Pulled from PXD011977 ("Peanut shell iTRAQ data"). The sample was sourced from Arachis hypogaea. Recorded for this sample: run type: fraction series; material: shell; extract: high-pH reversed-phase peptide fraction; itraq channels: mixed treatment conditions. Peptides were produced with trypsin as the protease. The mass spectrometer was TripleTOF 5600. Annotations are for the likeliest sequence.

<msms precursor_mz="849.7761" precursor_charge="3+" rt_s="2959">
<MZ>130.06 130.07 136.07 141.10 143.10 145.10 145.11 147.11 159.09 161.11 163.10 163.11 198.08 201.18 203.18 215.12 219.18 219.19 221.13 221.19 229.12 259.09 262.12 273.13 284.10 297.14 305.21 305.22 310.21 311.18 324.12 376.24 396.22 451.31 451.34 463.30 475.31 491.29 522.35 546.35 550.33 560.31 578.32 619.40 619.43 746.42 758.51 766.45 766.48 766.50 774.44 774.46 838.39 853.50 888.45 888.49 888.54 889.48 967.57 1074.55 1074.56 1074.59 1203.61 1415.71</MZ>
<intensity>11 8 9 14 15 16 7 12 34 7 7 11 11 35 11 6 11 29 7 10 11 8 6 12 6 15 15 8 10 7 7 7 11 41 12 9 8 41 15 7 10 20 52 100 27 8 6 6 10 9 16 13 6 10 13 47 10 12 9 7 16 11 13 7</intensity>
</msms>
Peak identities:
159.09: imm(W)
262.12: internal FN
305.21: whole tag
310.21: y3^2
451.31: y1
463.30: a1
491.29: b1
522.35: y2
550.33: a2
560.31: b2-18
578.32: b2
619.40: y3
766.48: y4
774.44: b4
853.50: y5
888.49: b5
967.57: y6
1074.56: b6
1203.61: b7
1415.71: b9-18
Candidate: (itraq8)-WSPVNWEETFNSFPAK(itraq8)
Certainty: 99%
Precursor error: +0.4 ppm; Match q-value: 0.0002; Measured neutral mass: 2546.306 Da; Stretches of unproven order: P3-V4, E8-F10